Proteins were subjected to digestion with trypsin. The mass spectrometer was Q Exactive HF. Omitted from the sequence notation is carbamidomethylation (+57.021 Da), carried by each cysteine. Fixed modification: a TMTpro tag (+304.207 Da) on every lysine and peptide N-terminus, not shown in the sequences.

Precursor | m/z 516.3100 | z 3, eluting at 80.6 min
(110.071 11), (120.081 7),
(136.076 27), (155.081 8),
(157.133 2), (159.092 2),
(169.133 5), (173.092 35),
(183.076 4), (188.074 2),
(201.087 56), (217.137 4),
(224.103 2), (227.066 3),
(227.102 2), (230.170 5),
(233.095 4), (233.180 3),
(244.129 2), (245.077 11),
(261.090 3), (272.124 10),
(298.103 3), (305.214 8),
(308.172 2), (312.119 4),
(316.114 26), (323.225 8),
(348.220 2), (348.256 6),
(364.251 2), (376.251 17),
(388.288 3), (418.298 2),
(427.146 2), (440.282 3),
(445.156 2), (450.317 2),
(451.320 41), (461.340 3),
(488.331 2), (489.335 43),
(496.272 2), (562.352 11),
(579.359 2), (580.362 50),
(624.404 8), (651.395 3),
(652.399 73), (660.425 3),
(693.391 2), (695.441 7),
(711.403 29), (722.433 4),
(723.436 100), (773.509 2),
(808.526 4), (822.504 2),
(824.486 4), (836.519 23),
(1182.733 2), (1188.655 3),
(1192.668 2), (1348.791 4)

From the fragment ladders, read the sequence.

The uncharged mass of the precursor at m/z 516.3100 (3+) is 1545.908 Da.

From a start of water plus a proton (19.018), the y ions read from the C-terminal end:
y1 451.320: +432.302 = K(+304.21)
y2 580.362: +129.042 = E
y3 711.403: +131.041 = M
y4 824.486: +113.083 = L/I
Whole peptide (MH+) minus the last y ion: 722.43 = unidentified residues

b series, N-terminal residue first, counted from a proton (1.007):
b1 376.251: +375.244 = A with the terminal +304.21
b2 489.335: +113.084 = L/I
b3 652.399: +163.064 = Y
b4 723.436: +71.037 = A
b5 836.519: +113.083 = L/I
Last b ion to whole peptide (MH+, less water): 692.39 = unidentified residues

The match is ALYALMEK (calculated mass 1545.909 Da). The steps do not tell L from I, so the letters chosen there are not shown by the ladders.

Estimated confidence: confident, 99%
Peak labels:
451.320 → y1
580.362 → y2
711.403 → y3
824.486 → y4
376.251 → b1
489.335 → b2
652.399 → b3
723.436 → b4
836.519 → b5
562.352 → y2-H2O
693.391 → y3-H2O
348.256 → a1
461.340 → a2
624.404 → a3
695.441 → a4
808.526 → a5
233.095 → int ME-CO
261.090 → int ME
136.076 → immonium Y
305.214 → intact tag